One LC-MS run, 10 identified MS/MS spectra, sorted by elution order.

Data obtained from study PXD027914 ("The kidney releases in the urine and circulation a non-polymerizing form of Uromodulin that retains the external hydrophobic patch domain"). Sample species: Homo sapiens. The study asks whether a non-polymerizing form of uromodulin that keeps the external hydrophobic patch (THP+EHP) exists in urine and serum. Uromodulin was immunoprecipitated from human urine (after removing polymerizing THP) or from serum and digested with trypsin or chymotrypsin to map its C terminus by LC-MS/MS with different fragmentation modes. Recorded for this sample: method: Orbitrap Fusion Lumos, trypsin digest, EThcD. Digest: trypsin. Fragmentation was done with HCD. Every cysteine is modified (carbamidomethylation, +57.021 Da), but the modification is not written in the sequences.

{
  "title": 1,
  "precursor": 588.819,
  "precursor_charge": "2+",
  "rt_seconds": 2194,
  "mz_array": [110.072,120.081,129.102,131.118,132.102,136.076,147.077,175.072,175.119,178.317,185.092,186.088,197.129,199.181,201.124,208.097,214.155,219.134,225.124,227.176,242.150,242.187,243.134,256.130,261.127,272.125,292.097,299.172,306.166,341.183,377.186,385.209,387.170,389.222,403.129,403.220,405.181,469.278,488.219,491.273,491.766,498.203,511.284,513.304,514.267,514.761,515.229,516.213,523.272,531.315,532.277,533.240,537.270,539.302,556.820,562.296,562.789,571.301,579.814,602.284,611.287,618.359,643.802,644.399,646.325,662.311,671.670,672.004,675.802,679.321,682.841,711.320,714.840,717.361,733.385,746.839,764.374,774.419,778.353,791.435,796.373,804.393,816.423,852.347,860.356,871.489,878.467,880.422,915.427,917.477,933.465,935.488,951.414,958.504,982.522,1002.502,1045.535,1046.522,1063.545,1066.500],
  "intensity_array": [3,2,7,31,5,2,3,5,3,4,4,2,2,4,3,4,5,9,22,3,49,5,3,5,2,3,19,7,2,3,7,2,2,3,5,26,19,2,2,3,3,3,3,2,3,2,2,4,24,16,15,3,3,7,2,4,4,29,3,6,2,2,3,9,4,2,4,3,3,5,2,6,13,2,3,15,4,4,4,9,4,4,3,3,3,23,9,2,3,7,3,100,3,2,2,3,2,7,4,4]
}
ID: LQGSM[Oxidation]LKPSSL
Match confidence: confident, 99%
PTMs: oxidation on M5 | Source protein: Pro-epidermal growth factor (EGF, P01133) | Precursor neutral mass: 1175.623 Da
Matched peaks: 935.488 (y9); 242.150 (b2); 403.220 (y4); 523.272 (b10 2+); 871.489 (y9-CH4SO); 225.124 (b2-NH3); 292.097 (internal GSM[Oxidation]); 405.181 (internal GSM[Oxidation]L); 531.315 (y5); 532.277 (y10 2+); 878.467 (y8); 791.435 (y7); 644.399 (y6); 219.134 (y2); 299.172 (b3); 917.477 (y9-H2O); 1046.522 (y10-NH3); 132.102 (y1); 242.187 (internal LK); 175.072 (internal SS); 214.155 (a2); 774.419 (b7); 1063.545 (y10); 185.092 (internal PS); 516.213 (b5-NH3); 646.325 (b6); 514.267 (b10-H2O 2+); 147.077 (internal SS-CO); 579.814 (precursor-H2O 2+); 201.124 (y2-H2O); 389.222 (internal M[Oxidation]LK); 533.240 (b5); 272.125 (internal PSS); 186.088 (internal QG); 958.504 (b9); 556.820 (precursor-CH4SO 2+); 385.209 (y4-H2O); 261.127 (internal M[Oxidation]L); 515.229 (b5-H2O); 513.304 (y5-H2O); 1045.535 (b10); 306.166 (y3); 514.761 (b10-NH3 2+)

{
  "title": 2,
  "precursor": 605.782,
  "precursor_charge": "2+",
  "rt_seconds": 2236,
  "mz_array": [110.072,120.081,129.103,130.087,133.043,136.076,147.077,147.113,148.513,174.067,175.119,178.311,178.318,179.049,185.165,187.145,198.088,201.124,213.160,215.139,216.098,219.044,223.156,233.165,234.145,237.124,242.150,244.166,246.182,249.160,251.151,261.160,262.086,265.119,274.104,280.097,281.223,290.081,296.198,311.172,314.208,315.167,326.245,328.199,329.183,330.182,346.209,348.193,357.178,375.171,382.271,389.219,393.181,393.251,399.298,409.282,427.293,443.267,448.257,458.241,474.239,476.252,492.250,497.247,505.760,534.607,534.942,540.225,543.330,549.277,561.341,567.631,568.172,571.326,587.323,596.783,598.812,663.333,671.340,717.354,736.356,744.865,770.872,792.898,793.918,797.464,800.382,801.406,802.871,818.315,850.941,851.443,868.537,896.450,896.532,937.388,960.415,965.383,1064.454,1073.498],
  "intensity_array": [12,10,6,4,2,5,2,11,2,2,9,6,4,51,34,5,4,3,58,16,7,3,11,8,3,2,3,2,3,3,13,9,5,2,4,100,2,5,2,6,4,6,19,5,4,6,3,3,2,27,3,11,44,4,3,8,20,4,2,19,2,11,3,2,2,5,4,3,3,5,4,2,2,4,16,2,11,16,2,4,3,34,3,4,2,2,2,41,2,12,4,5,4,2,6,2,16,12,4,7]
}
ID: HLCEYDFVK
Match confidence: fairly confident, 90%
PTMs: only the fixed ones | Source protein: Mannan-binding lectin serine protease 2 (MASP2, O00187) | Precursor neutral mass: 1209.549 Da
Matched peaks: 960.415 (y7); 251.151 (b2); 110.072 (imm. H); 965.383 (b7); 818.315 (b6); 223.156 (a2); 147.113 (y1); 120.081 (imm. F); 1073.498 (y8); 129.103 (y1-H2O); 136.076 (imm. Y); 393.251 (y3); 130.087 (y1-NH3); 1064.454 (b8); 246.182 (y2); 540.225 (b4); 937.388 (a7); 800.382 (y6); 133.043 (imm. C(cam)); 671.340 (y5); 596.783 (precursor-H2O 2+)

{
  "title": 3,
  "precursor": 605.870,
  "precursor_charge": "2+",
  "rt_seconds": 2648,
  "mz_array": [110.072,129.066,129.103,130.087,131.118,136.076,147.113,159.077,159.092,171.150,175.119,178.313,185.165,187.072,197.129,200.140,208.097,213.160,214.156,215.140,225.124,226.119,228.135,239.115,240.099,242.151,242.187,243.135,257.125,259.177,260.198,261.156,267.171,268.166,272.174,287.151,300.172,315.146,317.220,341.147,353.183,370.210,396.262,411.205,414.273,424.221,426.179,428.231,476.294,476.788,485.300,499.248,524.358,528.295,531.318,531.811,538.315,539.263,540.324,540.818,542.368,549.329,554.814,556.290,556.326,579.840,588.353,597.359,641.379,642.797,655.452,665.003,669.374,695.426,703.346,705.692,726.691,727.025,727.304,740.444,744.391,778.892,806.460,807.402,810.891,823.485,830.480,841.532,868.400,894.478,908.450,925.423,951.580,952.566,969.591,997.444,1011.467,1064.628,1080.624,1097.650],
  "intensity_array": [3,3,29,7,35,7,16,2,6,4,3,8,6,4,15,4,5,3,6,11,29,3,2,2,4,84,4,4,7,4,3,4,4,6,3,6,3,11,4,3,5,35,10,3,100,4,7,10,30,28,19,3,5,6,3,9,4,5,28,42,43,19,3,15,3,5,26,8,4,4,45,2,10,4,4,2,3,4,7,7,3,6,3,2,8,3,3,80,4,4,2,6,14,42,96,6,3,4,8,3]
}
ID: LQQWLKPGLK
Match confidence: confident, 99%
PTMs: none | Source protein: Monocyte differentiation antigen CD14 (CD14, P08571) | Precursor neutral mass: 1209.725 Da
Matched peaks: 414.273 (y4); 969.591 (y8); 242.151 (b2); 841.532 (y7); 655.452 (y6); 542.368 (y5); 540.818 (y9-NH3 2+); 952.566 (y8-NH3); 370.210 (b3); 225.124 (b2-NH3); 129.103 (y1-H2O); 476.788 (y8-NH3 2+); 485.300 (y8 2+); 549.329 (y9 2+); 147.113 (y1); 556.290 (b4); 315.146 (internal QW); 396.262 (y4-H2O); 428.231 (internal QWL); 669.374 (b5); 1080.624 (y9-NH3); 597.359 (precursor-NH3 2+); 257.125 (internal QQ); 130.087 (y1-NH3); 287.151 (internal QW-CO); 159.092 (imm. W); 528.295 (a4); 214.156 (a2); 268.166 (internal PGL); 353.183 (b3-NH3); 539.263 (b4-NH3); 1064.628 (b9); 242.187 (y2-H2O); 317.220 (y3); 641.379 (a5); 1097.650 (y9); 260.198 (y2); 300.172 (internal WL); 556.326 (internal QWLK)

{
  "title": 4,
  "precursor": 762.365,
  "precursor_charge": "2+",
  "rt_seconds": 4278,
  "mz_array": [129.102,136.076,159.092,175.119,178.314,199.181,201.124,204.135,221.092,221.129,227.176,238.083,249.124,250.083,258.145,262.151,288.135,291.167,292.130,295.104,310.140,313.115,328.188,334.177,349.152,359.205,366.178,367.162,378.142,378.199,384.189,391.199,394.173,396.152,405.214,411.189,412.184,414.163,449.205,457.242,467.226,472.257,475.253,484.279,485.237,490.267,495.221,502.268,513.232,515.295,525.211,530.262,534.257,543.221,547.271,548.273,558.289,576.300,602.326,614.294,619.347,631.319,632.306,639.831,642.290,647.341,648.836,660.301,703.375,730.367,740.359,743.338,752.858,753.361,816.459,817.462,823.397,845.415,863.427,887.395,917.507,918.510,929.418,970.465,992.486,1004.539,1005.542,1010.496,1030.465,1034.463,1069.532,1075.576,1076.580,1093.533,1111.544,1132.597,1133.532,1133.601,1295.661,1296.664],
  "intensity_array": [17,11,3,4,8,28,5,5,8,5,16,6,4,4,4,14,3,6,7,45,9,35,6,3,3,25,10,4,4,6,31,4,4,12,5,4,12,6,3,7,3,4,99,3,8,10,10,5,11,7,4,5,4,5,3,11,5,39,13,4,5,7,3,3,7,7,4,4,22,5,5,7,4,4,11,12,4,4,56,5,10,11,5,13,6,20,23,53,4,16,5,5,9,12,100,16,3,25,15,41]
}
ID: FDKVFM[Oxidation]YLSDSR
Match confidence: fairly confident, 90%
PTMs: oxidation on M6 | Source protein: Uromodulin (UMOD, P07911) | Precursor neutral mass: 1522.715 Da
Matched peaks: 1034.463 (y8); 262.151 (y2); 970.465 (y8-CH4SO); 136.076 (imm. Y); 490.267 (b4); 631.319 (y10 2+); 887.395 (y7); 929.418 (b7-H2O); 730.367 (precursor-CH4SO 2+); 1069.532 (y9-CH4SO); 740.359 (y6); 823.397 (y7-CH4SO); 391.199 (b3); 753.361 (precursor-H2O 2+); 175.119 (y1); 472.257 (b4-H2O); 1133.532 (y9)

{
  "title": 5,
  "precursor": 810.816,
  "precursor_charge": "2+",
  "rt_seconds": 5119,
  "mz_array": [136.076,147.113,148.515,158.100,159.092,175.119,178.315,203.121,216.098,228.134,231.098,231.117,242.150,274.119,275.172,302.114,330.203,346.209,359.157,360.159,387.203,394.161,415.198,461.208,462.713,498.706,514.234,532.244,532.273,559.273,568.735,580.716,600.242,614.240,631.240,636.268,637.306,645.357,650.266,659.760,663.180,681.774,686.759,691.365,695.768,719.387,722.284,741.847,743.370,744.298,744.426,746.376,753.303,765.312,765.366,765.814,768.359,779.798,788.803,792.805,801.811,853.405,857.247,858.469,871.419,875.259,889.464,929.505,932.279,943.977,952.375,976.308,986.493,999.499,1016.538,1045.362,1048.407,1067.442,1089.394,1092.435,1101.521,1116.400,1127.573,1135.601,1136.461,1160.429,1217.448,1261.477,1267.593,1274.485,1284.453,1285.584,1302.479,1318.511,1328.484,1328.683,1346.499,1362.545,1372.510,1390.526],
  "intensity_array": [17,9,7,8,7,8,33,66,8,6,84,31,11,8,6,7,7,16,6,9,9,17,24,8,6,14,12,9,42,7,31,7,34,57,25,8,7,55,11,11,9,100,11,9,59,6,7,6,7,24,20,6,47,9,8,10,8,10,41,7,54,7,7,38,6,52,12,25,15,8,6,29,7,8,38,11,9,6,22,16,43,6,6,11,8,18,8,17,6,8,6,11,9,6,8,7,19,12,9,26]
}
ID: MVETALTPDACYPD + a calcium ion in place of two protons (+37.947 Da) (site open)
Match confidence: fairly confident, 90%
Source protein: Immunoglobulin J chain (JCHAIN, P01591) | Precursor neutral mass: 1619.617 Da
Matched peaks: 231.098 (y2); 203.121 (a2); 801.811 (precursor-H2O 2+); 875.259 (y7); 231.117 (b2); 976.308 (y8); 1390.526 (b12); 1089.394 (y9); 1160.429 (y10); 394.161 (y3); 1261.477 (y11); 136.076 (imm. Y); 514.234 (b5-H2O); 1362.545 (a12); 532.244 (b5); 360.159 (b3); 461.208 (b4); 857.247 (y7-H2O); 1067.442 (b10); 746.376 (b7)

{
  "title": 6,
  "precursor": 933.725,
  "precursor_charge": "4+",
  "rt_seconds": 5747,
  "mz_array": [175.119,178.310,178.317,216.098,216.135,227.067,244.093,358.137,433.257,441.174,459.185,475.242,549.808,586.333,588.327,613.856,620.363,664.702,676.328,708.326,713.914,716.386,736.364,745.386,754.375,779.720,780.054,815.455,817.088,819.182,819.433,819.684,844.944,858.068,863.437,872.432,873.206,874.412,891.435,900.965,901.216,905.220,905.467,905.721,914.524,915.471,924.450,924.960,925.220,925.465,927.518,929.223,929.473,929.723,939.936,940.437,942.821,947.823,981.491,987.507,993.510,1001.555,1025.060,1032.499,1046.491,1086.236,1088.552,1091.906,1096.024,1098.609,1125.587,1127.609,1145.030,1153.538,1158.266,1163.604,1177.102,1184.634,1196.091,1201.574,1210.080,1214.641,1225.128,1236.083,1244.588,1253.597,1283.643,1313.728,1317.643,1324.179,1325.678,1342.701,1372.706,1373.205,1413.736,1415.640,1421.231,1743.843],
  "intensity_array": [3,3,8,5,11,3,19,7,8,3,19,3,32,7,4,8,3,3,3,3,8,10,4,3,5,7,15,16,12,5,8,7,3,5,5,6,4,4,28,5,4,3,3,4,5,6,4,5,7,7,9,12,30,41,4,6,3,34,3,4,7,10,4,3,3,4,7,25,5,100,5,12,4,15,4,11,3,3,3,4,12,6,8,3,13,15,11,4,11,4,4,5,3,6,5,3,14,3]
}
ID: DQNTPVVHPPPTPGSCGHGGVVN[Deamidated]ISKPSVVQLNWR
Match confidence: confident, 98%
PTMs: deamidation on N23 | Source protein: Olfactomedin-4 (OLFM4, Q6UX06) | Precursor neutral mass: 3730.871 Da
Matched peaks: 1098.609 (y9); 929.723 (precursor-NH3 4+ isotope); 947.823 (y27 3+); 549.808 (y9 2+); 929.473 (precursor-NH3 4+); 891.435 (b8); 1091.906 (y31 3+); 244.093 (b2); 459.185 (b4); 815.455 (y6); 1153.538 (b23 2+); 1253.597 (b25 2+); 1421.231 (y27 2+); 1244.588 (b25-H2O 2+); 929.223 (precursor-H2O 4+); 817.088 (y23 3+); 1210.080 (b24 2+); 1317.643 (b26 2+); 1163.604 (y33 3+); 216.135 (internal SK); 1283.643 (b12); 1001.555 (y8); 716.386 (y5); 927.518 (y17 2+); 1225.128 (y23 2+); 433.257 (internal PVVH); 613.856 (y10 2+); 713.914 (y12 2+); 358.137 (b3); 993.510 (y28 3+); 1373.205 (y26 2+ isotope); 915.471 (y26 3+); 940.437 (b18 2+ isotope); 754.375 (b7); 914.524 (y7); 216.098 (a2); 1125.587 (y32 3+); 1096.024 (b22 2+); 863.437 (a8); 588.327 (y4); 1313.728 (y11); 1324.179 (y25 2+); 736.364 (b7-H2O); 939.936 (b18 2+); 1145.030 (b23-NH3 2+); 1201.574 (b24-NH3 2+); 874.412 (b8-NH3); 227.067 (b2-NH3); 1046.491 (b21 2+); 1372.706 (y26 2+); 175.119 (y1); 475.242 (y3); 441.174 (b4-H2O)

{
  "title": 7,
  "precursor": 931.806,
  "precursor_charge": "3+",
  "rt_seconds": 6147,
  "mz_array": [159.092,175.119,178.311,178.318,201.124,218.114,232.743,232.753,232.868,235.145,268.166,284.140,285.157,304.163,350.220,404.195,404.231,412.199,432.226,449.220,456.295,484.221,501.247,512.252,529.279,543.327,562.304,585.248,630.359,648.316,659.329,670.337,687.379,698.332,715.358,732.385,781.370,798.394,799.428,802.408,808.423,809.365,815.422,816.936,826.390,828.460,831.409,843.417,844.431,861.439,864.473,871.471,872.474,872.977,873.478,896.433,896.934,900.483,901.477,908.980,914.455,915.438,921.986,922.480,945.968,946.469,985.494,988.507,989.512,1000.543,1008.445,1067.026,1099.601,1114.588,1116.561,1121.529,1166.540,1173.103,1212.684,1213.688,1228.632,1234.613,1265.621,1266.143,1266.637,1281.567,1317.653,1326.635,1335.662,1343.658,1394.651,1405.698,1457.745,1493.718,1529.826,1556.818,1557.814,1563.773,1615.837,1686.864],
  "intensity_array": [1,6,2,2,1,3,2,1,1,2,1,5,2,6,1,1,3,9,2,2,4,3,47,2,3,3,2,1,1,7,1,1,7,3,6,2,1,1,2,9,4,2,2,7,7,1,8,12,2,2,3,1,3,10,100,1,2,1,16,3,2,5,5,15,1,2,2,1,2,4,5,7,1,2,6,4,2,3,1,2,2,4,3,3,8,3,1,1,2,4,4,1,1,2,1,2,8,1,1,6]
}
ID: NKGCSSSTSVLLTLDNNVVN[Deamidated]GSSPAIR as its M+2 isotope
Match confidence: fairly confident, 90%
PTMs: deamidation on N20 | Source protein: Thrombospondin-1 (THBS1, P07996) | Precursor neutral mass: 2792.396 Da (M+2 peak)
Matched peaks: 901.477 (y9); 802.408 (y8); 687.379 (y7); 175.119 (y1); 1008.445 (b10); 1000.543 (y10); 456.295 (y4); 1121.529 (b11); 1343.658 (y13); 1234.613 (b12); 543.327 (y5); 1228.632 (y12); 946.469 (b18 2+ isotope); 1114.588 (y11); 896.934 (b17 2+ isotope); 1335.662 (b13); 945.968 (b18 2+); 659.329 (b13-H2O 2+); 896.433 (b17 2+); 1317.653 (b13-H2O); 1326.635 (y13-NH3); 1563.773 (b15); 630.359 (y6)

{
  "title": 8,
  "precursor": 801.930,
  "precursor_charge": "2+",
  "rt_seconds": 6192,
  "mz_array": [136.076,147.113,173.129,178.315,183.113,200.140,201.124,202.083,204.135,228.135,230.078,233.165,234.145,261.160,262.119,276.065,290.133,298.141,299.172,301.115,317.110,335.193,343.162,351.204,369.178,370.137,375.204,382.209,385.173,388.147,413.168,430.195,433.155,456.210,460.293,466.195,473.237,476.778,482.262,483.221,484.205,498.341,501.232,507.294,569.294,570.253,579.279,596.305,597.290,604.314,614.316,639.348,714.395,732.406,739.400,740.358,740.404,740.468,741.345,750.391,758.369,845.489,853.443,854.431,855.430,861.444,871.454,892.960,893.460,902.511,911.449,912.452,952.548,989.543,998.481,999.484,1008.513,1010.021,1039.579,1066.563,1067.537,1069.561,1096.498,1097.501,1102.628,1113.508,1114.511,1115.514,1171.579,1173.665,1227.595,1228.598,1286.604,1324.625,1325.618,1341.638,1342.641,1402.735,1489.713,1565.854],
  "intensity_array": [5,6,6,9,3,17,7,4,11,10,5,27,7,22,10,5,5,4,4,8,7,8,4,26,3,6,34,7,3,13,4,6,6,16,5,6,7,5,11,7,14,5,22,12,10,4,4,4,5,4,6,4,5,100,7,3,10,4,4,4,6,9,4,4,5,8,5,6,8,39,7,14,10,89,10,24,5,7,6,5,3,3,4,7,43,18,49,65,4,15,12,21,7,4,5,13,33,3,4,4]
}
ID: LSN[Deamidated]NALSGLPQGVFGK
Match confidence: fairly confident, 90%
Close rivals: LSNN[Deamidated]ALSGLPQGVFGK (doubtful, 5%)
PTMs: deamidation on N3 | Source protein: Carboxypeptidase N subunit 2 (CPN2, P22792) | Precursor neutral mass: 1601.845 Da
Matched peaks (top candidate): 732.406 (y7); 989.543 (y10); 1102.628 (y11); 902.511 (y9); 351.204 (y3); 501.232 (b5); 1173.665 (y12); 484.205 (b5-NH3); 388.147 (internal SN[Deamidated]NA); 507.294 (y5); 204.135 (y2); 845.489 (y8); 301.115 (internal N[Deamidated]NA); 201.124 (b2); 483.221 (b5-H2O); 382.209 (internal PQGV); 317.110 (internal SN[Deamidated]N); 473.237 (a5); 147.113 (y1); 758.369 (b8); 173.129 (a2); 614.316 (b6); 430.195 (b4); 871.454 (b9); 597.290 (b6-NH3); 298.141 (b3-H2O); 741.345 (b8-NH3); 413.168 (b4-NH3); 854.431 (b9-NH3); 299.172 (internal NAL); 596.305 (b6-H2O); 853.443 (b9-H2O); 1402.735 (y14); 740.358 (b8-H2O); 183.113 (b2-H2O)

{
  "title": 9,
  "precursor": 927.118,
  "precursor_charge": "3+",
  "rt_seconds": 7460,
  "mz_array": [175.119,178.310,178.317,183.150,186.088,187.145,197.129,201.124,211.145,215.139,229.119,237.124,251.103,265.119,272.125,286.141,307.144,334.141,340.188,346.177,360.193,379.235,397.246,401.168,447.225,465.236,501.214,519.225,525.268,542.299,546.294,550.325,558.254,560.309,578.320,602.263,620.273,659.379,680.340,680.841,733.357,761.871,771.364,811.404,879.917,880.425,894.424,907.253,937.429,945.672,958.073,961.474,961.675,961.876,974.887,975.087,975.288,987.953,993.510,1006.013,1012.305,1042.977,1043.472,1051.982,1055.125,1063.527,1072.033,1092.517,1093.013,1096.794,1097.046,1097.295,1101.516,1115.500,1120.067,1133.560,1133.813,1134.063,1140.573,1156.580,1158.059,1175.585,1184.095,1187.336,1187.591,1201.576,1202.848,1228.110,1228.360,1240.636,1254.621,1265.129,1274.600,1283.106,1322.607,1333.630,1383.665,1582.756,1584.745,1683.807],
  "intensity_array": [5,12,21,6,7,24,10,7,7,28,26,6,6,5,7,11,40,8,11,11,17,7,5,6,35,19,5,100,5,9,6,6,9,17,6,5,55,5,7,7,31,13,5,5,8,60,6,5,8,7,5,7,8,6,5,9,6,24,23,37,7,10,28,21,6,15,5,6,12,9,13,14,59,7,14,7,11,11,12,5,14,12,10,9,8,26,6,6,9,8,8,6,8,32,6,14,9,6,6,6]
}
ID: ITYSIVQTN[Deamidated]CSKENFLFLTPDCK
Match confidence: confident, 98%
PTMs: deamidation on N9 | Source protein: Kininogen-1 (KNG1, P01042) | Precursor neutral mass: 2778.332 Da
Matched peaks: 519.225 (y4); 880.425 (y7); 1101.516 (y18 2+); 620.273 (y5); 307.144 (y2); 447.225 (b4-H2O); 1283.106 (y21 2+); 733.357 (y6); 215.139 (b2); 1043.472 (y17-NH3 2+); 1201.576 (y20 2+); 187.145 (a2); 987.953 (y16 2+); 993.510 (y8); 1051.982 (y17 2+); 465.236 (b4); 560.309 (b5-H2O); 360.193 (b3-H2O); 1158.059 (y19 2+); 1333.630 (y22 2+); 1140.573 (y9); 1093.013 (y18-NH3 2+); 1042.977 (y17-H2O 2+); 197.129 (b2-H2O); 1383.665 (y11); 937.429 (y15 2+); 879.917 (y14 2+); 1274.600 (y21-NH3 2+); 1254.621 (y10); 201.124 (internal SI); 1228.110 (b21-H2O 2+); 1092.517 (y18-H2O 2+); 550.325 (a5); 578.320 (b5); 237.124 (internal TY-CO); 251.103 (internal YS); 501.214 (y4-H2O); 1072.033 (b18-NH3 2+); 602.263 (y5-H2O); 659.379 (b6-H2O); 265.119 (internal TY)

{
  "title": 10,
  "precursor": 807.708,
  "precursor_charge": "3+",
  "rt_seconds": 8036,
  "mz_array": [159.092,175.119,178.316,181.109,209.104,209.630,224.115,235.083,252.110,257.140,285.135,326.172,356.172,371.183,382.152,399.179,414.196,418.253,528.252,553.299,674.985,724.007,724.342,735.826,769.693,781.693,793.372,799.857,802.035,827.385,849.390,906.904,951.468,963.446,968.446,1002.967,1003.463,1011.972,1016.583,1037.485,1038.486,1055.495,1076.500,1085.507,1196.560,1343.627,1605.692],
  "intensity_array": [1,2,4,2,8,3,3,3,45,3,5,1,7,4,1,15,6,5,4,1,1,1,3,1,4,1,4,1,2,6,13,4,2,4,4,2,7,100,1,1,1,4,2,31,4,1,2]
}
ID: [Carbamyl]-AHFPLDVQWNDLDYMDSRR
Match confidence: fairly confident, 85%
Close rivals: anything else (doubtful, 15%)
PTMs: carbamylation on the N-terminus | Source protein: Lysosomal alpha-glucosidase (GAA, P10253) | Precursor neutral mass: 2420.102 Da
Matched peaks: 1011.972 (y16 2+); 252.110 (b2); 1085.507 (y17 2+); 399.179 (b3); 849.390 (y13 2+); 1003.463 (y16-NH3 2+); 827.385 (y6); 414.196 (y6 2+); 285.135 (internal HF); 418.253 (y3); 371.183 (a3); 1055.495 (y8); 769.693 (y18 3+); 963.446 (y15 2+); 906.904 (y14 2+); 528.252 (y8 2+); 724.342 (b6); 224.115 (a2); 257.140 (internal HF-CO); 209.630 (y3 2+); 175.119 (y1); 1002.967 (y16-H2O 2+); 1076.500 (y17-H2O 2+); 802.035 (precursor-NH3 3+); 951.468 (b8); 553.299 (internal PLDVQ); 735.826 (y11 2+); 724.007 (y17 3+); 326.172 (internal PLD); 799.857 (y12 2+); 1038.486 (y8-H2O isotope); 159.092 (imm. W); 674.985 (y16 3+); 1037.485 (y8-H2O)